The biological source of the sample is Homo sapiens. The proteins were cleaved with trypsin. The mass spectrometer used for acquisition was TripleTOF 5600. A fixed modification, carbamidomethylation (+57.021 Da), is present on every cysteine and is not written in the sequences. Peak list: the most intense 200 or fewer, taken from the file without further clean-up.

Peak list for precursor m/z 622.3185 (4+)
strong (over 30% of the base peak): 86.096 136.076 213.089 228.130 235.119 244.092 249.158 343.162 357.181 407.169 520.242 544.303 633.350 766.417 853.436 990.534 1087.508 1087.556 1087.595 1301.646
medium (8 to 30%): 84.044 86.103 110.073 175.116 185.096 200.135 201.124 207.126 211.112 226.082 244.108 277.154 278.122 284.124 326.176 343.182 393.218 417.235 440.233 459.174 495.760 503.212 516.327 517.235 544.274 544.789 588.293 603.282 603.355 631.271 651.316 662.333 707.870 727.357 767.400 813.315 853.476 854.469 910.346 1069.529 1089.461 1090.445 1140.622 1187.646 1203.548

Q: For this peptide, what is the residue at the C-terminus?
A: The residue is arginine (R).

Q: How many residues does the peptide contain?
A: It has 21 residues.

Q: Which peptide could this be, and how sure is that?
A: {"IYNEIPDINLDVPHSYSVLER": "very high"}

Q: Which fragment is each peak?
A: immonium E-H2O at 84.044; immonium L/I at 86.096; immonium H at 110.073; immonium Y at 136.076; y1 at 175.116; a2 at 249.158; b2 at 277.154; internal DIN at 343.162; y8++ at 495.760; b4-NH3 at 503.212; b4 at 520.242; y9++ at 544.274; y5 at 603.355; y11++ at 651.316; y12++ at 707.870; y6 at 766.417; y7 at 853.436; y9-H2O at 1069.529; y9 at 1087.556; y11 at 1301.646

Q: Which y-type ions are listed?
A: y1, y5, y6, y7, y8, y9, y11 and y12.

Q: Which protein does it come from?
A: Programmed cell death protein 4 (PDCD4, Q53EL6), residues 408 to 428.